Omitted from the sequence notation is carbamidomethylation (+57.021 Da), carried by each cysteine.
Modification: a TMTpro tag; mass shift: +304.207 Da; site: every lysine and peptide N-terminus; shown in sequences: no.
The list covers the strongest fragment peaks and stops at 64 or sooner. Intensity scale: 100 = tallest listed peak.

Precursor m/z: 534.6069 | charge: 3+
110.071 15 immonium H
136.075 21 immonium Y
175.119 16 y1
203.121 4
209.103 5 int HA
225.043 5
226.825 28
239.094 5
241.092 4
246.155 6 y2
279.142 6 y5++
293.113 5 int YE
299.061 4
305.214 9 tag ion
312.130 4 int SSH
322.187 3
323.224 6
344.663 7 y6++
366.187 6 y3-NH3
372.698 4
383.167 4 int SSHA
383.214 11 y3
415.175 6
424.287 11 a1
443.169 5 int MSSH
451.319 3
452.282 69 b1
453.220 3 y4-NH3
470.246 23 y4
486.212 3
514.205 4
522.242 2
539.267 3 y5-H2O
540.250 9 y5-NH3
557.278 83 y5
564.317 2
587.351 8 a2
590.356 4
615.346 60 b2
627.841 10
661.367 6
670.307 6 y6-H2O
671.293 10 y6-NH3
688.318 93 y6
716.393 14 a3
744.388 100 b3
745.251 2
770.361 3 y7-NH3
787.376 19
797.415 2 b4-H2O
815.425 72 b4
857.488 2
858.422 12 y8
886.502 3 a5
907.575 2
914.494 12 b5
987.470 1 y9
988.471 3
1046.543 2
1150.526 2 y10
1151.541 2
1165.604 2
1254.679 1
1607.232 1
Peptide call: FYEAVMSSHAR (confidence 0.99)
Modifications: only the fixed ones
Chemical formula: C65[13C]7H109N17[15N]2O20S
Theoretical neutral mass: 1600.7993 Da
Share of listed intensity explained: 84%
Measured neutral mass: 1600.799 Da

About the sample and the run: Peptides were generated by digestion with trypsin. Instrument = Orbitrap Fusion Lumos.